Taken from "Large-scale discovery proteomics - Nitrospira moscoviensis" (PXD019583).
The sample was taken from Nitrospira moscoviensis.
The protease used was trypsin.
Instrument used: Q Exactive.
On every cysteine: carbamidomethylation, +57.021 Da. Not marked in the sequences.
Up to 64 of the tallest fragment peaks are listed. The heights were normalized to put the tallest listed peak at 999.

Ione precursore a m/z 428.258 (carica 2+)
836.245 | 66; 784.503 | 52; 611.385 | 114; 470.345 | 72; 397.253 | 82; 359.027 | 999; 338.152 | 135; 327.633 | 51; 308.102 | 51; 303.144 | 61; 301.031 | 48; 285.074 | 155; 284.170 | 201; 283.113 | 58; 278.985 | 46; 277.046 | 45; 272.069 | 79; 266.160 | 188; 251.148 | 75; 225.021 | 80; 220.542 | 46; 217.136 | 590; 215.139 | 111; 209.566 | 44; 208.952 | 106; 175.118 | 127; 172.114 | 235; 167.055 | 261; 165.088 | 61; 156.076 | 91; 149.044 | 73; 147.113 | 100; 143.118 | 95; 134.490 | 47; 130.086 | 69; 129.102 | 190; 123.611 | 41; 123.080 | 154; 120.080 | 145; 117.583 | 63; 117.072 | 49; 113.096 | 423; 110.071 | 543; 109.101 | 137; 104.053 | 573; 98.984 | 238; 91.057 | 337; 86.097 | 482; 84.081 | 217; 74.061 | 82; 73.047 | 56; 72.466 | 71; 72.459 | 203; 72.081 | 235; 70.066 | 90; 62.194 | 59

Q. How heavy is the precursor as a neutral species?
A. In daltons, 854.501, from (m/z − 1.00728) × 2.

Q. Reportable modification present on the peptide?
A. No reportable modification.

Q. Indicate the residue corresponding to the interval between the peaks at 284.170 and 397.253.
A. Between the peaks lies a gap of 113.083, matching leucine or isoleucine (L/I), for which the residue mass is 113.084.

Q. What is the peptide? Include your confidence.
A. MLTLIHK - good, 90%

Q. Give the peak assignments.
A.
- imm(T), 74.061
- imm(K-NH3), 84.081
- imm(L/I), 86.097
- imm(M), 104.053
- imm(H), 110.071
- y1-H2O, 129.102
- y1-NH3, 130.086
- y1, 147.113
- a2, 217.136
- y2-H2O, 266.160
- y2, 284.170
- y3, 397.253
- y5, 611.385

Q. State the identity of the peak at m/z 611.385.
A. What appears at m/z 611.385 is y5, namely the last 5 residues (TLIHK), charge 1+.

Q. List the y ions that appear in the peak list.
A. y1, y2, y3 and y5.

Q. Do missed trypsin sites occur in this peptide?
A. The peptide contains none.

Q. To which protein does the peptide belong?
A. Uncharacterized protein (NITMOv2_4848, A0A0K2GJU9), residues 1 to 7.